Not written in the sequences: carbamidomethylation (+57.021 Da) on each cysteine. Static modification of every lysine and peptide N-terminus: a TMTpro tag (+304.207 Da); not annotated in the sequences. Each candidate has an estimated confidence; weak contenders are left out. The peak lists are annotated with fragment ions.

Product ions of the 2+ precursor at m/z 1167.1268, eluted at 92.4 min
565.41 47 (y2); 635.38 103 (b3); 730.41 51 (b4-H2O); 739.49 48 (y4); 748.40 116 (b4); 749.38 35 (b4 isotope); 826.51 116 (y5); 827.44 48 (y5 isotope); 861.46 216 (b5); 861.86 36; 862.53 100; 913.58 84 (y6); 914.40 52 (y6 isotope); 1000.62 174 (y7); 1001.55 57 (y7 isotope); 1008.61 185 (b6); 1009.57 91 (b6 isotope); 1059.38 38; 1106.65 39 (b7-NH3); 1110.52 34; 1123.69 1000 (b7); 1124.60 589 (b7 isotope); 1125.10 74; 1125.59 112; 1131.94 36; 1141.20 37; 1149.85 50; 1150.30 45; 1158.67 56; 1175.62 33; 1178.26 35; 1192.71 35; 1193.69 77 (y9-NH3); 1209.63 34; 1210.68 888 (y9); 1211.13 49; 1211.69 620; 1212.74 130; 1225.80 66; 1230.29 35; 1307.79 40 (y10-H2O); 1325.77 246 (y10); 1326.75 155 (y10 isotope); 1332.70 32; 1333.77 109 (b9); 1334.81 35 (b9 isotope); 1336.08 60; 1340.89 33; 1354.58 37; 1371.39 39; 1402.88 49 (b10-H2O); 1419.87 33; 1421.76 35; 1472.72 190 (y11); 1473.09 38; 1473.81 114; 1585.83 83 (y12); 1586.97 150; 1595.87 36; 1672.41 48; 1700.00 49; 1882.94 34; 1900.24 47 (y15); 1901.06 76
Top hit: ENSLLFDPLSSSSSNK, probability 0.99
Modified residues: only the fixed ones; Chemical formula: C89[13C]14H167N21[15N]4O35; Theoretical neutral mass: 2332.2408 Da; Precursor mass error: -0.7 ppm; Explained intensity: 67%; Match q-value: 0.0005; Protein's organism: Macaca mulatta; Neutral mass: 2332.239 Da; Order not shown by the fragments: N2-S3, P8-L9, N15-K16

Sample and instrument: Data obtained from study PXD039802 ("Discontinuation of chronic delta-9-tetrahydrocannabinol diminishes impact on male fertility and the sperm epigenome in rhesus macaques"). The sample under study is from Macaca mulatta. Sample details: run type: fraction series; material: seminal fluid; mixed conditions: pre-THC, moderate THC, heavy THC and post-discontinuation samples plus pooled reference. Digestion of the proteins employed trypsin. The data come from Orbitrap Fusion. Fragments were measured at unit resolution, so match them within 0.5 m/z.